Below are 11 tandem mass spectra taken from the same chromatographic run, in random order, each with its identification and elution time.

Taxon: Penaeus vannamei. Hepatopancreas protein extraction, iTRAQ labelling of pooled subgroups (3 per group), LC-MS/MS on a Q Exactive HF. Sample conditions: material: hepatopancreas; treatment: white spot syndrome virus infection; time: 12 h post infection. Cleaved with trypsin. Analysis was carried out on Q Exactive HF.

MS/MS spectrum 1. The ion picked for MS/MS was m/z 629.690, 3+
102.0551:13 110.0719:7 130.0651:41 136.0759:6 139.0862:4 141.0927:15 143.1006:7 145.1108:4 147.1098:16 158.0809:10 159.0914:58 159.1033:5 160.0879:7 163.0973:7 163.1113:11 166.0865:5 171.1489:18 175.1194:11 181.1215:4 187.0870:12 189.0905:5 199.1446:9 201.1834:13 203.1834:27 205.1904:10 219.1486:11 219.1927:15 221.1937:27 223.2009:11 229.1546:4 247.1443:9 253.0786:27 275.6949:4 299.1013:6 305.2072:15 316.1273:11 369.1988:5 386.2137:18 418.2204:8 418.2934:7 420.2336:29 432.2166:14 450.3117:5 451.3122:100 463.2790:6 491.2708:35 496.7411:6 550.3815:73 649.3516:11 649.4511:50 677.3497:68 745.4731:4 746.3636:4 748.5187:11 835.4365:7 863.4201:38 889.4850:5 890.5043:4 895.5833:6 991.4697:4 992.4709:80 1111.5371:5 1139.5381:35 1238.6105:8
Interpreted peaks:
| m/z | ion |
|---|---|
| 451.3122 | y1 |
| 550.3815 | y2 |
| 275.6949 | y2++ |
| 649.4511 | y3 |
| 748.5187 | y4 |
| 895.5833 | y5 |
| 420.2336 | b1 |
| 491.2708 | b2 |
| 677.3497 | b3 |
| 863.4201 | b4 |
| 992.4709 | b5 |
| 1139.5381 | b6 |
| 1238.6105 | b7 |
| 463.2790 | a2 |
| 649.3516 | a3 |
| 835.4365 | a4 |
| 1111.5371 | a6 |
| 316.1273 | WE internal |
| 102.0551 | imm E |
| 159.0914 | imm W |
| 305.2072 | tag ion |
Proposed peptides:
1. (+304.21)-DAWWEFVVVK(+304.21) - 99%
Recorded at 55.2 min

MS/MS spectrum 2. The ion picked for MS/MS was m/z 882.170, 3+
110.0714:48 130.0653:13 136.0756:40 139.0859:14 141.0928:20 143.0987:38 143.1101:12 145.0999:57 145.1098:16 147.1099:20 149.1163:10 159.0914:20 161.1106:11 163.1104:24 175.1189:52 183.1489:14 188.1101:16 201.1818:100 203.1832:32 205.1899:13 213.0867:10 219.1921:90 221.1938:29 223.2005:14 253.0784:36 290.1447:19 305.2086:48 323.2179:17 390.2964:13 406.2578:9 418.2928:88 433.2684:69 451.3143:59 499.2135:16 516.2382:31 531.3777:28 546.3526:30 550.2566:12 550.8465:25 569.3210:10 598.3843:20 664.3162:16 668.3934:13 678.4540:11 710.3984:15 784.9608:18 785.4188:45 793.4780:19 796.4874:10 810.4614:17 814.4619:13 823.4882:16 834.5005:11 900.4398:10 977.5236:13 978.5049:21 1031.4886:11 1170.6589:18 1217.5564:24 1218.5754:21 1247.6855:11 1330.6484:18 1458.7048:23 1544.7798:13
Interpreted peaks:
| m/z | ion |
|---|---|
| 451.3143 | y1 |
| 598.3843 | y2 |
| 814.4619 | y4 |
| 977.5236 | y5 |
| 406.2578 | b1 |
| 569.3210 | b2 |
| 668.3934 | b3 |
| 550.8465 | b4++ |
| 784.9608 | b8++ |
| 834.5005 | b9++ |
| 710.3984 | y3-NH3 |
| 136.0756 | imm Y |
Proposed peptides:
1. (+304.21)-TYVK(+304.21)PIEEVYSEFK(+304.21) - 99%
Further peaks fit a co-eluting peptide: (+304.21)-QIWMDLGVPEDR/2 at m/z 881.96, with y1 175.1189, y2 290.1447, y4 516.2382, b2 546.3526, y7 785.4188, y8 900.4398, b5 978.5049, y10 1217.5564, y11 1330.6484
Recorded at 51.5 min

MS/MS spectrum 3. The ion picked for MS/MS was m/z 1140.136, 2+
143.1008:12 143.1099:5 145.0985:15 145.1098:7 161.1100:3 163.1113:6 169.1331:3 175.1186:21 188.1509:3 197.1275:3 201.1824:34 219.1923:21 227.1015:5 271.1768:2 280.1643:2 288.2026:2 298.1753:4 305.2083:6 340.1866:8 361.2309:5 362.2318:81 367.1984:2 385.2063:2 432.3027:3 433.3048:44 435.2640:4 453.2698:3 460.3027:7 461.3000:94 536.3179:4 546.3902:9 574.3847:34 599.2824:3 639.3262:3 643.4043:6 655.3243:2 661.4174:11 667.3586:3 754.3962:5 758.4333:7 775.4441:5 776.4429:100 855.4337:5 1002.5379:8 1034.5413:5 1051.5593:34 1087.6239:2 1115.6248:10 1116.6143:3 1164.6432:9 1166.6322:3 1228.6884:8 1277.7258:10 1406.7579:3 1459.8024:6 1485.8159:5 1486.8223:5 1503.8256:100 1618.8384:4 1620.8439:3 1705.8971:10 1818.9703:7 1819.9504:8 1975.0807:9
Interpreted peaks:
| m/z | ion |
|---|---|
| 175.1186 | y1 |
| 288.2026 | y2 |
| 435.2640 | y3 |
| 536.3179 | y4 |
| 667.3586 | y5 |
| 754.3962 | y6 |
| 855.4337 | y7 |
| 1051.5593 | y9 |
| 1164.6432 | y10 |
| 1277.7258 | y11 |
| 1406.7579 | y12 |
| 1503.8256 | y13 |
| 1618.8384 | y14 |
| 1705.8971 | y15 |
| 1818.9703 | y16 |
| 362.2318 | b1 |
| 461.3000 | b2 |
| 574.3847 | b3 |
| 661.4174 | b4 |
| 776.4429 | b5 |
| 1002.5379 | b7 |
| 1115.6248 | b8 |
| 271.1768 | y2-NH3 |
| 1034.5413 | y9-NH3 |
| 1485.8159 | y13-H2O |
| 643.4043 | b4-H2O |
| 758.4333 | b5-H2O |
| 433.3048 | a2 |
| 546.3902 | a3 |
| 1087.6239 | a8 |
| 169.1331 | PV-CO internal |
| 197.1275 | PV internal |
| 227.1015 | PE internal |
| 280.1643 | PVT-H2O internal |
| 298.1753 | PVT internal |
| 340.1866 | PEL internal |
| 385.2063 | PVTS internal |
| 453.2698 | PELL internal |
| 1486.8223 | y13-H2O isotope |
Proposed peptides:
1. (+304.21)-GVISDPELLPVTSMTFLR - 99%
Recorded at 55.8 min

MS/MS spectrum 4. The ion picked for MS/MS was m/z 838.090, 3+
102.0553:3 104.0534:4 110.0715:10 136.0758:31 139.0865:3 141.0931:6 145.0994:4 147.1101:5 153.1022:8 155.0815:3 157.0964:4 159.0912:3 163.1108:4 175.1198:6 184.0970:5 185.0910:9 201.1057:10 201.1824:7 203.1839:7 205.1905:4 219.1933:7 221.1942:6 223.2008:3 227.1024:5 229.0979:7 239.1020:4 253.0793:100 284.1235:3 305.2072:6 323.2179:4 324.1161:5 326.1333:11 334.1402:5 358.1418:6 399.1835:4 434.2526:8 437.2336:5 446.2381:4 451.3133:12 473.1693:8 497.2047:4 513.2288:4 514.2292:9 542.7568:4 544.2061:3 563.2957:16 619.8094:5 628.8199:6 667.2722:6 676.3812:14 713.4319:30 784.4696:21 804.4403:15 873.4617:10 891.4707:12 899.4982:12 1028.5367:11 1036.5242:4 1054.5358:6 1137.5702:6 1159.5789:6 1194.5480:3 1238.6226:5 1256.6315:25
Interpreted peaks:
| m/z | ion |
|---|---|
| 175.1198 | y1 |
| 713.4319 | y7 |
| 784.4696 | y8 |
| 899.4982 | y9 |
| 1028.5367 | y10 |
| 1159.5789 | y11 |
| 628.8199 | y12++ |
| 434.2526 | b1 |
| 563.2957 | b2 |
| 676.3812 | b3 |
| 804.4403 | b4 |
| 891.4707 | b5 |
| 1054.5358 | b6 |
| 1256.6315 | b8 |
| 619.8094 | y12-H2O++ |
| 873.4617 | b5-H2O |
| 1036.5242 | b6-H2O |
| 1137.5702 | b7-H2O |
| 1238.6226 | b8-H2O |
| 157.0964 | PS-CO internal |
| 185.0910 | PS internal |
| 284.1235 | DAP internal |
| 358.1418 | PME internal |
| 473.1693 | PMED internal |
| 544.2061 | PMEDA internal |
| 102.0553 | imm E |
| 104.0534 | imm M |
| 136.0758 | imm Y |
Proposed peptides:
1. (+304.21)-EEIQSYTTPMEDAPSGLIAR - 99%
Recorded at 45.5 min

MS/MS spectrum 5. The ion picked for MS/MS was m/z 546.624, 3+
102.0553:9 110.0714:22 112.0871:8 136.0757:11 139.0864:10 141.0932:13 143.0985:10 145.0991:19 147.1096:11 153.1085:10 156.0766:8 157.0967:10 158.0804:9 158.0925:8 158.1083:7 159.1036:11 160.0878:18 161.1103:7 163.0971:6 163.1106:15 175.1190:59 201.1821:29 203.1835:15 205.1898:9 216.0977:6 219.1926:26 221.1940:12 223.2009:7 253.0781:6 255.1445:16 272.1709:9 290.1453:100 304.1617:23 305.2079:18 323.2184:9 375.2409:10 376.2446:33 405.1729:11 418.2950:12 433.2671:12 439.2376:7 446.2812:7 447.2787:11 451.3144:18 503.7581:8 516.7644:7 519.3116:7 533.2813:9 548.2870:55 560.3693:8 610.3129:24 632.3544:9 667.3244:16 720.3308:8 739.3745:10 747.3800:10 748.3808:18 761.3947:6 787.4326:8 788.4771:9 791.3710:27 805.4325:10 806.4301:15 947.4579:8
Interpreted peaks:
| m/z | ion |
|---|---|
| 175.1190 | y1 |
| 272.1709 | y2 |
| 533.2813 | y4 |
| 632.3544 | y5 |
| 761.3947 | y6 |
| 516.7644 | y8++ |
| 376.2446 | b1 |
| 439.2376 | b5++ |
| 503.7581 | b6++ |
| 610.3129 | b8++ |
| 158.0925 | y1-NH3 |
| 255.1445 | y2-NH3 |
| 102.0553 | imm E |
| 112.0871 | imm R-NH3 |
Proposed peptides:
1. (+304.21)-ATERDEVNFPR - 99%
Recorded at 27.3 min

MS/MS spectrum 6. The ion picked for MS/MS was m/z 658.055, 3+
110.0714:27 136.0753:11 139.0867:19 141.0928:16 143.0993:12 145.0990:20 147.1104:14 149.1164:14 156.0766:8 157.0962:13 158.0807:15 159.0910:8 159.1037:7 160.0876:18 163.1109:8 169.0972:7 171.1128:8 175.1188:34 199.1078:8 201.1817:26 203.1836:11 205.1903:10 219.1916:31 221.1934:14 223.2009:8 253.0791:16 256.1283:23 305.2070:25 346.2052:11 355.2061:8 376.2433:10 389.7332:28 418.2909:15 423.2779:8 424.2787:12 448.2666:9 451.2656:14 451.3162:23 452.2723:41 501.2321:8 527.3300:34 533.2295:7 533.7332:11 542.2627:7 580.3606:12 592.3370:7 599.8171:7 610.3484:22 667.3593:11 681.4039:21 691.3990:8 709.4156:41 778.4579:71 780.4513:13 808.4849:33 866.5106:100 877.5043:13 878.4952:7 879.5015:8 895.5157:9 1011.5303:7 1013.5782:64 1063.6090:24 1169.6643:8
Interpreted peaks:
| m/z | ion |
|---|---|
| 451.3162 | y1 |
| 580.3606 | y2 |
| 681.4039 | y3 |
| 778.4579 | y4 |
| 389.7332 | y4++ |
| 610.3484 | b3 |
| 709.4156 | b4 |
| 808.4849 | b5 |
| 895.5157 | b6 |
| 592.3370 | b3-H2O |
| 691.3990 | b4-H2O |
| 877.5043 | b6-H2O |
| 1063.6090 | b8-H2O |
Proposed peptides:
1. (+304.21)-FGTVVSVSIPTEK(+304.21) - 99%
Recorded at 46.9 min

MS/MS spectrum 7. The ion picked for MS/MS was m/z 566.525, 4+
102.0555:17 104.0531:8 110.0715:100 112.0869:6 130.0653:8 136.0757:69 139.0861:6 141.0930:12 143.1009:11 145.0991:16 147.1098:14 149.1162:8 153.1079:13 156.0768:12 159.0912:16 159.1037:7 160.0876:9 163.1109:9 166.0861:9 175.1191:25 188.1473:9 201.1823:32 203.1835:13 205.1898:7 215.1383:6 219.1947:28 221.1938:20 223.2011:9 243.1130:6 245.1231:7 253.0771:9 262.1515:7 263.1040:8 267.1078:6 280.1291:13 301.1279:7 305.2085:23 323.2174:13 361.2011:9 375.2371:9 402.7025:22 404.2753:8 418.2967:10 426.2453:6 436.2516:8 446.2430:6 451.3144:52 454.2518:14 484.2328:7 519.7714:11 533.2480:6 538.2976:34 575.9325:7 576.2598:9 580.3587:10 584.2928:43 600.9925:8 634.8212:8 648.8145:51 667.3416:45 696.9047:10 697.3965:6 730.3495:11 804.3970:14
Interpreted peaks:
| m/z | ion |
|---|---|
| 175.1191 | y1 |
| 262.1515 | y2 |
| 375.2371 | y3 |
| 538.2976 | y4 |
| 667.3416 | y5 |
| 804.3970 | y6 |
| 402.7025 | y6++ |
| 484.2328 | y7++ |
| 361.2011 | b3++ |
| 454.2518 | b5++ |
| 519.7714 | b6++ |
| 584.2928 | b7++ |
| 648.8145 | b8++ |
| 730.3495 | b9++ |
| 575.9325 | b11+++ |
| 245.1231 | y2-NH3 |
| 267.1078 | HE internal |
| 301.1279 | YH internal |
| 102.0555 | imm E |
| 104.0531 | imm M |
| 110.0715 | imm H |
| 112.0869 | imm R-NH3 |
| 136.0757 | imm Y |
Proposed peptides:
1. (+304.21)-RMEVSMEEYHEYISR - 99%
Recorded at 37.2 min

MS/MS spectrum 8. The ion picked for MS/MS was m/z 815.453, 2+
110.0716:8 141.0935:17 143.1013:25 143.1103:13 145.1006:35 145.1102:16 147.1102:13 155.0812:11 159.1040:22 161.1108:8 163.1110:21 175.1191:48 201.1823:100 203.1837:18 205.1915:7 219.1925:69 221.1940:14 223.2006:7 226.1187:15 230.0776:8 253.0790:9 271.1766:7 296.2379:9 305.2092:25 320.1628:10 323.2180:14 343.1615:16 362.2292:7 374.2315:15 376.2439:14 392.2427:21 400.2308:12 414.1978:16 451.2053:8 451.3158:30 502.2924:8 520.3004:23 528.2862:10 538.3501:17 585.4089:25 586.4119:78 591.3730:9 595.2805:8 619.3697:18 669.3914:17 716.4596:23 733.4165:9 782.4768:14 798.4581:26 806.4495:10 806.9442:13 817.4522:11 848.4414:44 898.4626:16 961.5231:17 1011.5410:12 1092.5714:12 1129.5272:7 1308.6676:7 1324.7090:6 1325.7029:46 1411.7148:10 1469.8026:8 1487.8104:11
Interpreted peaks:
| m/z | ion |
|---|---|
| 451.3158 | y1 |
| 538.3501 | y2 |
| 669.3914 | y3 |
| 782.4768 | y4 |
| 1011.5410 | y6 |
| 392.2427 | b1 |
| 520.3004 | b2 |
| 619.3697 | b3 |
| 733.4165 | b4 |
| 848.4414 | b5 |
| 961.5231 | b6 |
| 1092.5714 | b7 |
| 502.2924 | b2-H2O |
| 591.3730 | a3 |
| 806.4495 | prec-H2O++ |
| 806.9442 | prec-NH3++ |
| 343.1615 | NDI internal |
Proposed peptides:
1. (+304.21)-SQVNDIMSK(+304.21) - 99%
Recorded at 31.4 min

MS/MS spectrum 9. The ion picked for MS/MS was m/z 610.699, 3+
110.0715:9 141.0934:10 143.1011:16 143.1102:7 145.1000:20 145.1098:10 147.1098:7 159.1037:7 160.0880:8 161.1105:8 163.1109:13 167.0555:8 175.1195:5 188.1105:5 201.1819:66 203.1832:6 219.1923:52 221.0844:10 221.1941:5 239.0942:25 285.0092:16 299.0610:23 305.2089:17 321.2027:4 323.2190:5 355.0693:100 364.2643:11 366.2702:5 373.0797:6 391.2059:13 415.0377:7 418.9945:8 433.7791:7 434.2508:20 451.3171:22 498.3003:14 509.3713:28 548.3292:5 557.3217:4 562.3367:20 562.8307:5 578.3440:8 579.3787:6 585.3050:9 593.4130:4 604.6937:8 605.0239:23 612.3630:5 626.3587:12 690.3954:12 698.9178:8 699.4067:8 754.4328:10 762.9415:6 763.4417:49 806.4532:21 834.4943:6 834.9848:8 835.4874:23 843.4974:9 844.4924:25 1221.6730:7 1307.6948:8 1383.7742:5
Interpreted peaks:
| m/z | ion |
|---|---|
| 451.3171 | y1 |
| 579.3787 | y2 |
| 835.4874 | y4 |
| 698.9178 | y6++ |
| 434.2508 | b1 |
| 433.7791 | b2++ |
| 498.3003 | b3++ |
| 562.3367 | b4++ |
| 626.3587 | b5++ |
| 690.3954 | b6++ |
| 604.6937 | prec-H2O+++ |
| 605.0239 | prec-NH3+++ |
| 305.2089 | tag ion |
Proposed peptides:
1. (+304.21)-EK(+304.21)EQQQK(+304.21) - 99%
Recorded at 14.9 min

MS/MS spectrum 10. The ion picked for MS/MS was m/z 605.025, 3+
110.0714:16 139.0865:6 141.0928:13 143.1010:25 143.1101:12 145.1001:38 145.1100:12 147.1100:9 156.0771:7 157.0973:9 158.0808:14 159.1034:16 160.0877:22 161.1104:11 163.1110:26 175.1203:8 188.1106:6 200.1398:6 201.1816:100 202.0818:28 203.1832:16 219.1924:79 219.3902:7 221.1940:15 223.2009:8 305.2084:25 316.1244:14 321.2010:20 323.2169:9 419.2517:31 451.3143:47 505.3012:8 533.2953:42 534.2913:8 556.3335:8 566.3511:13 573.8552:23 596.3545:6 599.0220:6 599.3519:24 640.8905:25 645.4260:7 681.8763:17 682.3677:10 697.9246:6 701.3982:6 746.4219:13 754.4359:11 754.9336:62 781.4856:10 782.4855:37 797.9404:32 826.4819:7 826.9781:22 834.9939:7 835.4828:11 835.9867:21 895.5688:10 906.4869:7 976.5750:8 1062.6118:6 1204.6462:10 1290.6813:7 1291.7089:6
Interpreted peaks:
| m/z | ion |
|---|---|
| 451.3143 | y1 |
| 566.3511 | y2 |
| 640.8905 | y6++ |
| 697.9246 | y7++ |
| 419.2517 | b1 |
| 533.2953 | b2 |
| 701.3982 | b4 |
| 681.8763 | b7++ |
| 505.3012 | a2 |
| 599.0220 | prec-H2O+++ |
| 599.3519 | prec-NH3+++ |
| 305.2084 | tag ion |
Proposed peptides:
1. (+304.21)-NNPANK(+304.21)DK(+304.21) - 98%
Recorded at 15.4 min

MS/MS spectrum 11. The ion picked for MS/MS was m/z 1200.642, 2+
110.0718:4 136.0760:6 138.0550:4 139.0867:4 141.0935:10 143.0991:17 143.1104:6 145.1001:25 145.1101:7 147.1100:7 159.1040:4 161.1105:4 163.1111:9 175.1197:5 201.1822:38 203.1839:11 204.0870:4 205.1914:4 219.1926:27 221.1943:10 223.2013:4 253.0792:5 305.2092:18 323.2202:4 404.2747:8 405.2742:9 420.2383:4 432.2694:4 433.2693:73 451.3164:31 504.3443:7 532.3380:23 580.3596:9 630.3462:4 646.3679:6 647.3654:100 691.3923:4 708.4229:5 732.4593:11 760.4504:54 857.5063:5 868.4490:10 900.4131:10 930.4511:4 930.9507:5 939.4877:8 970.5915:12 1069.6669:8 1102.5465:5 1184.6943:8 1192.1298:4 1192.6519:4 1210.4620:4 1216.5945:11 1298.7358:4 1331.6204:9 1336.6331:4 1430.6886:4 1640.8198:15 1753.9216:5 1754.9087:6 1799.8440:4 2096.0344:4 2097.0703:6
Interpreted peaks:
| m/z | ion |
|---|---|
| 451.3164 | y1 |
| 580.3596 | y2 |
| 708.4229 | y3 |
| 868.4490 | y4 |
| 939.4877 | y5 |
| 1102.5465 | y6 |
| 1216.5945 | y7 |
| 1331.6204 | y8 |
| 1430.6886 | y9 |
| 1640.8198 | y11 |
| 1753.9216 | y12 |
| 433.2693 | b1 |
| 532.3380 | b2 |
| 647.3654 | b3 |
| 760.4504 | b4 |
| 857.5063 | b5 |
| 970.5915 | b6 |
| 1069.6669 | b7 |
| 1184.6943 | b8 |
| 1298.7358 | b9 |
| 691.3923 | y3-NH3 |
| 630.3462 | b3-NH3 |
| 405.2742 | a1 |
| 504.3443 | a2 |
| 732.4593 | a4 |
| 1192.1298 | prec-NH3++ |
| 136.0760 | imm Y |
Proposed peptides:
1. (+304.21)-QVDLPLVDNYAC(+57.02)QEK(+304.21) - 99%
Recorded at 44.8 min